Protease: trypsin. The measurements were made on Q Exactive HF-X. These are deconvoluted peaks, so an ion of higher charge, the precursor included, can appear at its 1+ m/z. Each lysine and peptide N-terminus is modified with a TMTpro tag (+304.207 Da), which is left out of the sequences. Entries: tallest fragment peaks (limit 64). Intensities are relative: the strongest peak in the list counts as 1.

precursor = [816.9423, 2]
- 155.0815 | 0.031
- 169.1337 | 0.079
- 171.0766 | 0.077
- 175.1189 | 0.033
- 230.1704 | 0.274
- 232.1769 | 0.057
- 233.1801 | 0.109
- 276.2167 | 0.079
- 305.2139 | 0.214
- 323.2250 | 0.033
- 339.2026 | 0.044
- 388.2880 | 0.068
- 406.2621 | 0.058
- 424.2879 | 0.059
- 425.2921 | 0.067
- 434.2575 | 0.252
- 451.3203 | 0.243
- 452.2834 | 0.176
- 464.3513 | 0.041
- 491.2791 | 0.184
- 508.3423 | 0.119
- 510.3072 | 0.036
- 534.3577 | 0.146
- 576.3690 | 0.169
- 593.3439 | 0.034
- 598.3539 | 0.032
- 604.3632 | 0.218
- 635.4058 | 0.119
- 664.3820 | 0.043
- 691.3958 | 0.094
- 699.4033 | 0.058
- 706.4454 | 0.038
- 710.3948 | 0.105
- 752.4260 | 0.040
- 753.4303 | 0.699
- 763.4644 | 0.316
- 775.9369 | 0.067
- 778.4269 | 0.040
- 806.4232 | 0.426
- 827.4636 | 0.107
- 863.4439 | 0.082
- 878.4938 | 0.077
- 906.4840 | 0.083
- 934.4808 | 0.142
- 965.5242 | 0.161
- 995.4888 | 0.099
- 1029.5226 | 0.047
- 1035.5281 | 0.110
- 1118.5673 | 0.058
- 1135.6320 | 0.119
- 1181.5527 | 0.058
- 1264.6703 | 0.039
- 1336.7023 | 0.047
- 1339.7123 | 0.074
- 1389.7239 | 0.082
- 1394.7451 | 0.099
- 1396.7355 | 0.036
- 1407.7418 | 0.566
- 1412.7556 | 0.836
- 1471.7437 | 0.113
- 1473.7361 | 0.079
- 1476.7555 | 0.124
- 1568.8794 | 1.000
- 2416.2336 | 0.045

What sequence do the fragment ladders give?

For the precursor at m/z 816.9423 in charge state 2+, the neutral mass is 1631.870 Da.

The y series is read from the C-terminus and starts from water plus a proton (19.018):
y1 451.3203: +432.3025 = K(+304.21)
y2 598.3539: +147.0336 = M(+15.99)
y3 699.4033: +101.0494 = T
y? 827.4636: +128.0603 = a gap, perhaps Q, or A + G
y? 1029.5226: +202.0590 = a gap, perhaps A + M, or C + V, or D + S
The last y ion falls 603.35 short of MH+, which corresponds to a gap, perhaps L/I + W, after taking off the terminal +304.21

From a start of one proton (1.007), the b ions read from the N-terminal end:
b1 434.2575: +433.2502 = E with the terminal +304.21
b2 491.2791: +57.0216 = G
b3 604.3632: +113.0841 = L/I
b4 691.3958: +87.0326 = S
b5 806.4232: +115.0274 = D
b6 863.4439: +57.0207 = G
b7 934.4808: +71.0369 = A
b8 1035.5281: +101.0473 = T
End of the b ladder to MH+ - H2O: 579.34 = a gap, perhaps K(+304.21) + M(+15.99)

The spectrum matches EGISDGATM[Oxidation]K, whose calculated mass is 1631.869 Da. The ladders do not distinguish L from I.

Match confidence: 0.99
Peak labels:
| m/z | ion |
|---|---|
| 305.2139 | tag ion |
| 406.2621 | a1 |
| 434.2575 | b1 |
| 451.3203 | y1 |
| 491.2791 | b2 |
| 534.3577 | y2-CH4SO |
| 576.3690 | a3 |
| 598.3539 | y2 |
| 604.3632 | b3 |
| 635.4058 | y3-CH4SO |
| 691.3958 | b4 |
| 699.4033 | y3 |
| 706.4454 | y4-CH4SO |
| 752.4260 | y4-H2O |
| 763.4644 | y5-CH4SO |
| 778.4269 | a5 |
| 806.4232 | b5 |
| 827.4636 | y5 |
| 863.4439 | b6 |
| 878.4938 | y6-CH4SO |
| 906.4840 | a7 |
| 934.4808 | b7 |
| 965.5242 | y7-CH4SO |
| 1029.5226 | y7 |
| 1035.5281 | b8 |
| 1118.5673 | b9-CH4SO |
| 1135.6320 | y9-CH4SO |